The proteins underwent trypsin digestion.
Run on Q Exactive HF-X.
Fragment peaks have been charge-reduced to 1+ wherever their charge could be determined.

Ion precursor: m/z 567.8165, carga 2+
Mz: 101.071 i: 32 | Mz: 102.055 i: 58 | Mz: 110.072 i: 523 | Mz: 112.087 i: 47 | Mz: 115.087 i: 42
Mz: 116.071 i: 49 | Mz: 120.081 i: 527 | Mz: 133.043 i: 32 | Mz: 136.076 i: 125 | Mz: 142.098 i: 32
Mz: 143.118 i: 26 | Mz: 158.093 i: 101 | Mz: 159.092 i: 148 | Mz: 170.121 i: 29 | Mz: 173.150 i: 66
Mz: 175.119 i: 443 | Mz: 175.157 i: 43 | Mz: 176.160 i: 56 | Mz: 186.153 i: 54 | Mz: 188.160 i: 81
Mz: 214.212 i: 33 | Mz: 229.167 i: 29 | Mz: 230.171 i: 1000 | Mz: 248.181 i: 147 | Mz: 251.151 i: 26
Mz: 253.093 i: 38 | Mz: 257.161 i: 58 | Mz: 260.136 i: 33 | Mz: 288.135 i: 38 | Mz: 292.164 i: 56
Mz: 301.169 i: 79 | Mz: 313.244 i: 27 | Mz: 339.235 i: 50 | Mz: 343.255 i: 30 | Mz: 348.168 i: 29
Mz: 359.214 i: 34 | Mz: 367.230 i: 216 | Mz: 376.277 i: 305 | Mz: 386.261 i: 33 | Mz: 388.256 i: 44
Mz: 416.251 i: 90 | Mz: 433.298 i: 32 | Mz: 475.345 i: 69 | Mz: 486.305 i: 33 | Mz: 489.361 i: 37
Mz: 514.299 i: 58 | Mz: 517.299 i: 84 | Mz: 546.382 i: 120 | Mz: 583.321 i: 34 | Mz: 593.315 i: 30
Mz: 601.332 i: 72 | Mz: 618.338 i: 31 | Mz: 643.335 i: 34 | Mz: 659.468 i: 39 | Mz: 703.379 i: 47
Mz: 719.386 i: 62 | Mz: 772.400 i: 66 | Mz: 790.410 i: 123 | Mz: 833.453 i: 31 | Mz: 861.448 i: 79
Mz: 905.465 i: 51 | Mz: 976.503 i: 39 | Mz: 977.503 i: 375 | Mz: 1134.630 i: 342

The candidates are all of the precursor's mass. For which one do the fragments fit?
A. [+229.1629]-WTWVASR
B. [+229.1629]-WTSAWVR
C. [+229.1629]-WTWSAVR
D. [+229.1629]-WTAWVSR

Choice C ([+229.1629]-WTWSAVR). The b and y ions that match come to 6 for A, 6 for B, 8 for C and 5 for D.

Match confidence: 98%
Annotation:
whole tag: 230.17
y1: 175.12
parent: 1134.63
imm. W: 159.09
b4: 790.41
y1-NH3: 158.09
b1: 416.25
b2: 517.30
b5: 861.45
b4-H2O: 772.40
y6: 719.39
y2-NH3: 257.16
imm. R-NH3: 112.09
b3: 703.38
a1: 388.26
y5: 618.34
a5: 833.45